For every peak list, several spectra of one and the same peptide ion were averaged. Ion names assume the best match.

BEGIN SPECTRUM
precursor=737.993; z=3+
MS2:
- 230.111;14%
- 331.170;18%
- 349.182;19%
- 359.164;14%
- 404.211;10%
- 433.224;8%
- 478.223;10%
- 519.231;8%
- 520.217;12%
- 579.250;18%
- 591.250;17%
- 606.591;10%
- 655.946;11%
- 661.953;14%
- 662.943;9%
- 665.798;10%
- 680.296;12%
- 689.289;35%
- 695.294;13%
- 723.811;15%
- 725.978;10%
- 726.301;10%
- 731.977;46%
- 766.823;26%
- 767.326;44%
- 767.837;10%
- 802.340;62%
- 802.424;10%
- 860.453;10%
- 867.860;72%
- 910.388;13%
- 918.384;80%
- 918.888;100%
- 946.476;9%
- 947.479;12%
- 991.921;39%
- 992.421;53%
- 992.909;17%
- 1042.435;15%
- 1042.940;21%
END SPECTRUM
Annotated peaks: b3 230.111 | b4-H2O 359.164 | y3 404.211 | b5 478.223 | y4 519.231 | b6-H2O 591.250 | y12^2 665.798 | b7 680.296 | y19^3 695.294 | parent-H2O^3 731.977 | y14^2 766.823 | b8 767.326 | y15^2 802.340 | y7 802.424 | y16^2 867.860 | y17^2 918.384 | y17^2+i 918.888 | y9 946.476 | y18^2 991.921 | y18^2+i 992.421 | y18^2+2i 992.909 | y19^2 1042.435 | y19^2+i 1042.940
Call: GATFTMASDSC[+57.0215]HSGGLIDQEK 0.99
Mods: carbamidomethylation on C11; Molecular formula: C90H142N26O35S2; Explained intensity: 75%; Order not shown by the fragments: G1-A2, S10-H12, S13-G14, G15-I17, Q19-K21

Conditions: Sample species: Zea mays. MS/MS fragmentation: CID.